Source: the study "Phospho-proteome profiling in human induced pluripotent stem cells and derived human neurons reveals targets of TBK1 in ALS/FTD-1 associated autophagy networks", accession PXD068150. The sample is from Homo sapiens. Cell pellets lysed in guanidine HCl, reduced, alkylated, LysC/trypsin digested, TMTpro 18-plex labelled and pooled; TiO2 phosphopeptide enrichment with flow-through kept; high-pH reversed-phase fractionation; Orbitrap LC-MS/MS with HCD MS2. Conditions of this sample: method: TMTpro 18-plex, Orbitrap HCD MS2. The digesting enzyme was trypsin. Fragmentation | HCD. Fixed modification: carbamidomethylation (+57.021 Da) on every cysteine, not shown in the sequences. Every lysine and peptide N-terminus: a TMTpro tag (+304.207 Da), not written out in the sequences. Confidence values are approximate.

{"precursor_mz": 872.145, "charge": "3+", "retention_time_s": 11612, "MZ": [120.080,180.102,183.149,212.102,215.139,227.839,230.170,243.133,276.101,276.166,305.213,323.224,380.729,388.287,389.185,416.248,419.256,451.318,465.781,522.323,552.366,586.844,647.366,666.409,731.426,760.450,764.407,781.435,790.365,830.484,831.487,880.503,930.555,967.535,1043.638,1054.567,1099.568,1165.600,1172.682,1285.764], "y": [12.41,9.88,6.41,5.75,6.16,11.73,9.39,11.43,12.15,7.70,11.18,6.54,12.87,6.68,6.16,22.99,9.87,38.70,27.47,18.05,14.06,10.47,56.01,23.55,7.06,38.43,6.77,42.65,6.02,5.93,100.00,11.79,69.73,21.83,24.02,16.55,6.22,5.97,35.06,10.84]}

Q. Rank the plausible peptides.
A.
1. NLDLAVLELM[Oxidation]QSSVDNTK 0.99

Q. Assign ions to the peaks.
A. y1 +K (451.318), y2 +T (552.366), y3 +N (666.409), y4 +D (781.435), y5 +V (880.503), y6 +S (967.535), y7 +S (1054.567), b1 +N (419.256), b3 +LD (647.366), b4 +L (760.450), b5 +A (831.487), b6 +V (930.555), b7 +L (1043.638), b8 +E (1172.682), b9 +L (1285.764), y4-17 (764.407), y8-17 (1165.600), LE-28 internal (215.139), LE internal (243.133), M[Oxidation]Q internal (276.101), LM[Oxidation]Q internal (389.185), tag ion (305.213)

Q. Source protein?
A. DNA-dependent protein kinase catalytic subunit (PRKDC, P78527), residues 1574 to 1591.

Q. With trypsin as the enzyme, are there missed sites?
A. No missed sites.